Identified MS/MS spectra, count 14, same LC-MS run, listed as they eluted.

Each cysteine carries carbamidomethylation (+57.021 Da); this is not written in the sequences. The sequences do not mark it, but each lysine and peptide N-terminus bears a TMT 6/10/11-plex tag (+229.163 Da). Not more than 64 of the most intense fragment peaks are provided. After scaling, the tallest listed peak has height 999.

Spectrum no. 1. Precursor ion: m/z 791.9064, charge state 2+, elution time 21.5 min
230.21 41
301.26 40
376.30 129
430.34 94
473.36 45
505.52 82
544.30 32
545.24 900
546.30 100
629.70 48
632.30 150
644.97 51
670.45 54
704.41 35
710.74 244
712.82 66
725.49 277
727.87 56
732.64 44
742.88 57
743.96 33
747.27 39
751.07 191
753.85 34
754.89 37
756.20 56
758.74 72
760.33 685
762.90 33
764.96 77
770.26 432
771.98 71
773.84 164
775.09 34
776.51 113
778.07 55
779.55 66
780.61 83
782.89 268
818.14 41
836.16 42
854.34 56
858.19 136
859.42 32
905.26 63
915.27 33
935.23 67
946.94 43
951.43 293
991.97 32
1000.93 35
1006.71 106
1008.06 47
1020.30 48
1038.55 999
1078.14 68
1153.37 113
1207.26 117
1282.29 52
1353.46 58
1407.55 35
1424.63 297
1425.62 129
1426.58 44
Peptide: AEDSPEGYEK
Reliability: firm
Competing matches: none
Fragment ions: 301.26 -> b1, 376.30 -> y1, 430.34 -> b2, 505.52 -> y2, 545.24 -> b3, 546.30 -> b3 isotope, 632.30 -> b4, 725.49 -> y4, 782.89 -> precursor-H2O++, 854.34 -> y5, 858.19 -> b6, 915.27 -> b7, 951.43 -> y6, 1038.55 -> y7, 1153.37 -> y8

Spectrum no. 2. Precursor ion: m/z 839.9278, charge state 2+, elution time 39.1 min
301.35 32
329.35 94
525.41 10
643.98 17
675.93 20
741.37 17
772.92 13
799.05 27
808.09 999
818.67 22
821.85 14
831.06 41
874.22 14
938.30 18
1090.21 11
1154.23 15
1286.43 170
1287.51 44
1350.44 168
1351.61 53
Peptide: VPVSEGCSQALM(ox)R
Reliability: good
Competing matches: none
Fragment ions: 301.35 -> a1, 329.35 -> b1, 675.93 -> y12++, 741.37 -> b5, 831.06 -> precursor-H2O++, 1350.44 -> y12, 1351.61 -> y12 isotope

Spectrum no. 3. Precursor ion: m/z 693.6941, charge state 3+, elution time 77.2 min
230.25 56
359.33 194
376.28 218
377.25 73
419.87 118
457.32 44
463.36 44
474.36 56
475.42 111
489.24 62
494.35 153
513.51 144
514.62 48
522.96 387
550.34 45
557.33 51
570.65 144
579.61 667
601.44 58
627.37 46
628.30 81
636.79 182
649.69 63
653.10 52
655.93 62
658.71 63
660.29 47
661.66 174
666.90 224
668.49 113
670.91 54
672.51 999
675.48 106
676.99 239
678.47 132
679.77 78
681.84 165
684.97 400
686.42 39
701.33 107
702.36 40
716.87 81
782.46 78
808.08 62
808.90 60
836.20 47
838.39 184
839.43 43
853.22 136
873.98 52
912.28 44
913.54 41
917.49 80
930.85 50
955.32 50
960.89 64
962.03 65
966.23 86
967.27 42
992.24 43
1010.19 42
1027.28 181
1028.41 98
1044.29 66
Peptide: YMEEAIM(ox)QPLDHK
Reliability: firm
Competing matches: none
Fragment ions: 376.28 -> y1, 377.25 -> y1 isotope, 419.87 -> y5++, 628.30 -> y3, 653.10 -> b3, 838.39 -> y5, 839.43 -> y5 isotope, 853.22 -> b5, 966.23 -> b6 or y6

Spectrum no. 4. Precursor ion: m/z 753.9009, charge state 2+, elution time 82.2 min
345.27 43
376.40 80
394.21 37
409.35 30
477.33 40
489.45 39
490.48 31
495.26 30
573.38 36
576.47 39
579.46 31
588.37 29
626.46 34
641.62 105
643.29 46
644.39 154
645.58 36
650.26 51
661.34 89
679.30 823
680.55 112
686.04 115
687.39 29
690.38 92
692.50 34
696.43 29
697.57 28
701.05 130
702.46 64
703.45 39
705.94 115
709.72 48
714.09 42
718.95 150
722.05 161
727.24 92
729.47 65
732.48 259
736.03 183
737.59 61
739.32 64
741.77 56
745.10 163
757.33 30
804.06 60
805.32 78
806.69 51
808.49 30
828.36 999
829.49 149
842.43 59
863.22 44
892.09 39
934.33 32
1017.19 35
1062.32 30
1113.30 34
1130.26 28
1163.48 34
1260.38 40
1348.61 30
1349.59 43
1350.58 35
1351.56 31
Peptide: M(ox)IVTDIYNHR
Reliability: good
Competing matches: none
Fragment ions: 690.38 -> b4, 702.46 -> y5, 745.10 -> precursor-H2O++, 805.32 -> b5

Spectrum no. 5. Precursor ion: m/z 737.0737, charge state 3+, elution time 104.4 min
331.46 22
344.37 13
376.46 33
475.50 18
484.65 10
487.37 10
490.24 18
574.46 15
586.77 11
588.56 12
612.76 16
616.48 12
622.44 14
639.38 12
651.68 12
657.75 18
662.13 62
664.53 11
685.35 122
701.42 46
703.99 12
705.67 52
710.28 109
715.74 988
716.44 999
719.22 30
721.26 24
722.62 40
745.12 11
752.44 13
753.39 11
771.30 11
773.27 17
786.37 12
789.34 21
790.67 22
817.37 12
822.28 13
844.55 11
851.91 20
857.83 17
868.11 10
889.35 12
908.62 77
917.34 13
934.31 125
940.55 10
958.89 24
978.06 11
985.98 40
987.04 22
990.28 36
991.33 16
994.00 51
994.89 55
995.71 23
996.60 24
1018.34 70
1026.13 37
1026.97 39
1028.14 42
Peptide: TTAAM(ox)WALQTVEKER
Reliability: good
Competing matches: none
Fragment ions: 701.42 -> b11-H2O++, 710.28 -> b11++, 721.26 -> b5, 1018.34 -> b14++

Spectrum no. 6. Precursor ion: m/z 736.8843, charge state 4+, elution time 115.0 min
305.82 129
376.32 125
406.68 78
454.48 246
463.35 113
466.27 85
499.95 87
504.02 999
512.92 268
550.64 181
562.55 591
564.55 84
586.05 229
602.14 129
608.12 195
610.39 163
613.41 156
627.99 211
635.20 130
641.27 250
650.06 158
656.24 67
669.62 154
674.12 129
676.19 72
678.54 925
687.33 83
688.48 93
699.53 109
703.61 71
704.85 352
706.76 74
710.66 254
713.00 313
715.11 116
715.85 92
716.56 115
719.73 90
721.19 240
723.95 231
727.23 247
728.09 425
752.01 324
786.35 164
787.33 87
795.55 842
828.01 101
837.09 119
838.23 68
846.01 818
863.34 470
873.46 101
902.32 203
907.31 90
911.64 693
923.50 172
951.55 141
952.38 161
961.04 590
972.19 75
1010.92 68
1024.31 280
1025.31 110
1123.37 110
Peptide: VNAVNPTVVMTSM(ox)GQATWSDPHK
Reliability: good
Competing matches: VNAVNPTVVM(ox)TSMGQATWSDPHK (speculative)
These differ only in where the modification sits.
Fragment ions for the first candidate: 406.68 -> y5++, 674.12 -> y16+++, 678.54 -> b11++, 713.00 -> b12-H2O++, 727.23 -> b5, 752.01 -> y11++, 786.35 -> b13-H2O++ or y12-H2O++, 795.55 -> y12++ or b13++, 846.01 -> y13++, 907.31 -> b7-H2O, 911.64 -> y14++, 923.50 -> b16++, 961.04 -> y15++, 1010.92 -> y16++, 1024.31 -> b8, 1025.31 -> b8 isotope, 1123.37 -> b9

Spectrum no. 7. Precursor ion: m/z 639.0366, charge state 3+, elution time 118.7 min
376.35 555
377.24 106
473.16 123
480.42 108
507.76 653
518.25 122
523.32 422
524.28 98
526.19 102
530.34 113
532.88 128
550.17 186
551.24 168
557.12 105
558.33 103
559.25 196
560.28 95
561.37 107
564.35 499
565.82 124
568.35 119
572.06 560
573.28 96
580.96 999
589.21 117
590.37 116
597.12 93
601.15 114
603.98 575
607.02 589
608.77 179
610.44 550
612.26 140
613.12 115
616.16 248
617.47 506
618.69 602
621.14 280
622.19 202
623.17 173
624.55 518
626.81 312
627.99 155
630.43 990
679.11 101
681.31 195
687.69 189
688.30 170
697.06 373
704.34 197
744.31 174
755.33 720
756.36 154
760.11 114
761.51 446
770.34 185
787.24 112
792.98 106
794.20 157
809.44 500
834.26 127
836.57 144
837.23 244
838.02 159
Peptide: ETVPVPPEGVASFK
Reliability: firm
Competing matches: none
Fragment ions: 376.35 -> y1, 377.24 -> y1 isotope, 523.32 -> y2, 524.28 -> y2 isotope, 559.25 -> b3, 560.28 -> b3 isotope, 568.35 -> b9++, 580.96 -> y9++, 610.44 -> y3, 630.43 -> y10++, 679.11 -> y11++, 681.31 -> y4, 697.06 -> b12++, 755.33 -> b5, 756.36 -> b5 isotope, 761.51 -> b13-H2O++

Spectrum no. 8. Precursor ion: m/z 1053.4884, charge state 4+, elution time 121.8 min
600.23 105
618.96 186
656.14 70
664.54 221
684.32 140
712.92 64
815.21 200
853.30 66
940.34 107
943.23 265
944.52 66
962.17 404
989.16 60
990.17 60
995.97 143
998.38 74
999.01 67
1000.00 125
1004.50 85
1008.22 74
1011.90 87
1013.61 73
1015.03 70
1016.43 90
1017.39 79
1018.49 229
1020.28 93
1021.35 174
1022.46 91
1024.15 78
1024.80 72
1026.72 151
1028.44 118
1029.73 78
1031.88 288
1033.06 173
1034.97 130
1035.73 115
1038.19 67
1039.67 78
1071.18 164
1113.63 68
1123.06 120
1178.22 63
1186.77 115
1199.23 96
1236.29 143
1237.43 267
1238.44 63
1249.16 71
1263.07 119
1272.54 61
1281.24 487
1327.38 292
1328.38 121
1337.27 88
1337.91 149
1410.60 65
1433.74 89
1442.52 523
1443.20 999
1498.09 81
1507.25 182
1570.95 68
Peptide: GSM(ox)YMQQQQPLLSTQDFNM(ox)AADIDPQNADVYHHR
Reliability: good
Competing matches: none
Fragment ions: 618.96 -> y10++, 684.32 -> b4, 815.21 -> b5, 943.23 -> b6, 962.17 -> y25+++, 1071.18 -> b7, 1123.06 -> y19++, 1186.77 -> y20++, 1199.23 -> b8, 1236.29 -> y10, 1237.43 -> y21++, 1281.24 -> b20++ or y22++, 1327.38 -> b9, 1328.38 -> b9 isotope, 1337.91 -> y23++, 1442.52 -> y25++, 1570.95 -> y27++

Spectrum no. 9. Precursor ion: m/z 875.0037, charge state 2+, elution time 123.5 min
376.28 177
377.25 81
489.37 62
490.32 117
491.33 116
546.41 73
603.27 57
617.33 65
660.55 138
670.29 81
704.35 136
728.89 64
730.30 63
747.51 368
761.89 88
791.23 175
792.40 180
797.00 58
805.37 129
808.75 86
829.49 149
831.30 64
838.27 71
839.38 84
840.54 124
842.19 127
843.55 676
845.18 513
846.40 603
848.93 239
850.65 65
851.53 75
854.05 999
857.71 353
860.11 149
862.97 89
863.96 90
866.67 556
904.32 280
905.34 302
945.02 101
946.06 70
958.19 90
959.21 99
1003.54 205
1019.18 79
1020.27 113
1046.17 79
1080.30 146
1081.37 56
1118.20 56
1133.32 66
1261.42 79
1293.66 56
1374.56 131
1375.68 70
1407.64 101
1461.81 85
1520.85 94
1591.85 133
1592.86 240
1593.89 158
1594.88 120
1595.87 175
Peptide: LNCLDISGTGLK
Reliability: firm
Competing matches: none
Fragment ions: 376.28 -> y1, 489.37 -> y2, 546.41 -> y3, 617.33 -> b3, 704.35 -> y5, 730.30 -> b4, 791.23 -> y6, 845.18 -> b5, 866.67 -> precursor-NH3++, 904.32 -> y7, 958.19 -> b6

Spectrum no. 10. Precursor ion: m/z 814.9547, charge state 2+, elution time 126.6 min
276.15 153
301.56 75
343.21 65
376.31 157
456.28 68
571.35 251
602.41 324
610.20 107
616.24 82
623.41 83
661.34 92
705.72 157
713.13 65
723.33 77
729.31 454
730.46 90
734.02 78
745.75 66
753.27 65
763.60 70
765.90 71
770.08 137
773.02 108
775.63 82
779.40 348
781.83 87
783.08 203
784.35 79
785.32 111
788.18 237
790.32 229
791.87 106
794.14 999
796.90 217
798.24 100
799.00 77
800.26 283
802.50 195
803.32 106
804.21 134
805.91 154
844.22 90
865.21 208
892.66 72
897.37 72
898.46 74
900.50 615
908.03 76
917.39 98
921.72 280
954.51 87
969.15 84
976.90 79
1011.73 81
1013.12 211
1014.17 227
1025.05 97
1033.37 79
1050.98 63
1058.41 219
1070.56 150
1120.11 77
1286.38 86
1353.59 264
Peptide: IIDTLDIGPADTR
Reliability: firm
Competing matches: none
Fragment ions: 276.15 -> y2, 343.21 -> b1, 456.28 -> b2, 571.35 -> b3, 616.24 -> y6, 729.31 -> y7, 730.46 -> y7 isotope, 785.32 -> b5, 805.91 -> precursor-H2O++, 844.22 -> y8, 900.50 -> b6, 1058.41 -> y10, 1070.56 -> b8, 1286.38 -> y12, 1353.59 -> b11

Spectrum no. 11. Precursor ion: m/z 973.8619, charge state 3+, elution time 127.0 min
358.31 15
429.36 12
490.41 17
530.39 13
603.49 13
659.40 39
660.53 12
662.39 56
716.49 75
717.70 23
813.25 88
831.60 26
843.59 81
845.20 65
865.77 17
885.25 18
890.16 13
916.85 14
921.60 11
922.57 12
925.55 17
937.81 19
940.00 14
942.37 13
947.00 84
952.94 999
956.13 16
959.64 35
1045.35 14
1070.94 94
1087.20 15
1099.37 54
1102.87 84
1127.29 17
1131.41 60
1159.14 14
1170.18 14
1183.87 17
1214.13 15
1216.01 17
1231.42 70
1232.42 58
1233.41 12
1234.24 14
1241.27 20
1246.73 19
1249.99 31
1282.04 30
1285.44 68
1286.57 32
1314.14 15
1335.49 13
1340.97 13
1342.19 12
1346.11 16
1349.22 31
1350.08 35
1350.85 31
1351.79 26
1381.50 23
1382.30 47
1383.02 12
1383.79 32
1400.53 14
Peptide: QATEGPCNM(ox)PKPGVFDLINK
Reliability: firm
Competing matches: none
Fragment ions: 659.40 -> b4, 660.53 -> b4 isotope, 813.25 -> b6, 831.60 -> y5, 843.59 -> y11++, 845.20 -> b11++, 1102.87 -> y15++ or b16++, 1131.41 -> y16++, 1282.04 -> y19++

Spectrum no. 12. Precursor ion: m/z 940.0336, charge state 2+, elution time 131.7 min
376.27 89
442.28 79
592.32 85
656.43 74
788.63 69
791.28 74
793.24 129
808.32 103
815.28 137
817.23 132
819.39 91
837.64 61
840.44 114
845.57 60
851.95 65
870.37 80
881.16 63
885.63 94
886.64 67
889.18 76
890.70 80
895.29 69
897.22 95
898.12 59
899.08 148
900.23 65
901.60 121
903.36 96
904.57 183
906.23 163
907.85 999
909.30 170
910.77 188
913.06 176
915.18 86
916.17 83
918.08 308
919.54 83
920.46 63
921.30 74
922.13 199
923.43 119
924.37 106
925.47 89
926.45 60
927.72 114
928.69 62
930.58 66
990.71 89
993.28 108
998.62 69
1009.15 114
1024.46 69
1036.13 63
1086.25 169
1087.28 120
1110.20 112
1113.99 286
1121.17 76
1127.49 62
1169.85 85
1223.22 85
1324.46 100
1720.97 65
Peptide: LVLTLTTDACEGK
Reliability: good
Competing matches: none
Fragment ions: 442.28 -> b2, 793.24 -> y5, 870.37 -> b6, 1009.15 -> y7, 1086.25 -> b8, 1087.28 -> b8 isotope, 1110.20 -> y8, 1223.22 -> y9, 1324.46 -> y10

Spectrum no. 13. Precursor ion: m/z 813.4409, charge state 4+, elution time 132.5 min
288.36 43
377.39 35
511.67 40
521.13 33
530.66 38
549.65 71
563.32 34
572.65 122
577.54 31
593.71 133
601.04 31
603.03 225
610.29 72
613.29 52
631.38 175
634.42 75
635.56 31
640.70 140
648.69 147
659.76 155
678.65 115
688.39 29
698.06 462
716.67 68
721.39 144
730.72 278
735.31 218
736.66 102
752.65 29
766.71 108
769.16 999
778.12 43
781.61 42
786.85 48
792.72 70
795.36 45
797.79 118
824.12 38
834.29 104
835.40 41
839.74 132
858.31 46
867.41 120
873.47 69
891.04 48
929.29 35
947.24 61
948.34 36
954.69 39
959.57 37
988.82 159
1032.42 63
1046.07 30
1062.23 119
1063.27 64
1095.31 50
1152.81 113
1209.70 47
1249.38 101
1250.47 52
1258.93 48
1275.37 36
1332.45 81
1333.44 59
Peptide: CPKPVIAAVHGGCIGGGVDLVTACDIR
Reliability: firm
Competing matches: none
Fragment ions: 563.32 -> y4, 640.70 -> b14+++, 648.69 -> b8++, 678.65 -> b16+++, 698.06 -> b9++, 730.72 -> b18+++, 735.31 -> y6, 766.71 -> b10++, 769.16 -> b19+++, 834.29 -> y7, 835.40 -> y7 isotope, 839.74 -> b21+++, 988.82 -> b15++ or b25+++, 1062.23 -> y9, 1063.27 -> y9 isotope, 1152.81 -> b19++, 1332.45 -> y13, 1333.44 -> y13 isotope

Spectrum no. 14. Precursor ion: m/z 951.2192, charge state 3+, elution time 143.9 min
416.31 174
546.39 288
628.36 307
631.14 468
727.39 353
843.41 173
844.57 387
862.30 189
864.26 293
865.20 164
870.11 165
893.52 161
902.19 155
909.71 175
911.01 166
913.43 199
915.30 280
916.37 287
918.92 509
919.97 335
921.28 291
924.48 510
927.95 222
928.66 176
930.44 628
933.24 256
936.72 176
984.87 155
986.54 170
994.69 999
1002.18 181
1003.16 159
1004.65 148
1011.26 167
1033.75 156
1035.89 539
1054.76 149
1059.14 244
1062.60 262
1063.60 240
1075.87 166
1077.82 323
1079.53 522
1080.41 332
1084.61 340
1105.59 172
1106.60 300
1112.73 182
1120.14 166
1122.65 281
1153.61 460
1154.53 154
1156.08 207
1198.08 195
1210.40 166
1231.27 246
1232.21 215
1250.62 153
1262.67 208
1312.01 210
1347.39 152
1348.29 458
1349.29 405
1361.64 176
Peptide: VEGIVHPTTAEIDLKEDIGK
Reliability: firm
Competing matches: none
Fragment ions: 546.39 -> y3, 628.36 -> b4, 631.14 -> y13+++ or y7++, 727.39 -> b5, 994.69 -> y14++, 1062.60 -> b8, 1112.73 -> y16++, 1153.61 -> b17++, 1210.40 -> b18++, 1262.67 -> y19++

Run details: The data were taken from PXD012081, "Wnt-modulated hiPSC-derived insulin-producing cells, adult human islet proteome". Organism: Homo sapiens. Sample details: run type: fraction series; material: hiPSC-derived pancreatic endocrine cells and adult pancreatic islets (mixed in TMT pool); extract: basic pH reversed-phase peptide fraction. The digesting enzyme was trypsin. Tandem mass spectra were obtained on Orbitrap Fusion by means of CID fragmentation. Fragment tolerance: 0.5 m/z.